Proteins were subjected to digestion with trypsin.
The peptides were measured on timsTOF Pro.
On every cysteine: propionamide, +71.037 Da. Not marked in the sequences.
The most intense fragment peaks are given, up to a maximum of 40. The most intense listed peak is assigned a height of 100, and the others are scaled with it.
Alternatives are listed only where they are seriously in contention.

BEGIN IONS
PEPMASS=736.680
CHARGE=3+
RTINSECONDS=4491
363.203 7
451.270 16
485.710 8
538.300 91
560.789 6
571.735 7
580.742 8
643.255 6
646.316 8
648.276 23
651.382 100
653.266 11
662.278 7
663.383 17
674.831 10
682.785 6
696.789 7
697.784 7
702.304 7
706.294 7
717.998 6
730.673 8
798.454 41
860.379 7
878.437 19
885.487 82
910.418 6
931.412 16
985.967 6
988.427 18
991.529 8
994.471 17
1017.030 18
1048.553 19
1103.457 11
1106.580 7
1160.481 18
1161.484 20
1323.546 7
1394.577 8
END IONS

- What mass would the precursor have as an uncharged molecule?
  Take the m/z, subtract 1.00728, multiply what remains by 3, and you get 2207.018 Da.

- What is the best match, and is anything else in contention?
  1) GYGICHGTAGN(+0.98)GYSFLSLYR: confident, 98%

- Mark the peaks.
  451.27 is y3 | 485.71 is b10-18(2+) | 538.30 is y4 | 571.74 is b12-18(2+) | 580.74 is b12(2+) | 651.38 is y5 | 653.27 is b13-18(2+) | 662.28 is b13(2+) | 674.83 is y12(2+) | 696.79 is b14-18(2+) | 702.30 is b6 | 730.67 is p-18(3+) | 798.45 is y6 | 860.38 is b8 | 885.49 is y7 | 931.41 is b9 | 985.97 is y18-17(2+) | 988.43 is b10 | 994.47 is y18(2+) | 1048.55 is y8 | 1103.46 is b11 | 1160.48 is b12 | 1161.48 is b12+i | 1323.55 is b13

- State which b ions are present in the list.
  b6, b8, b9, b10, b11, b12 and b13.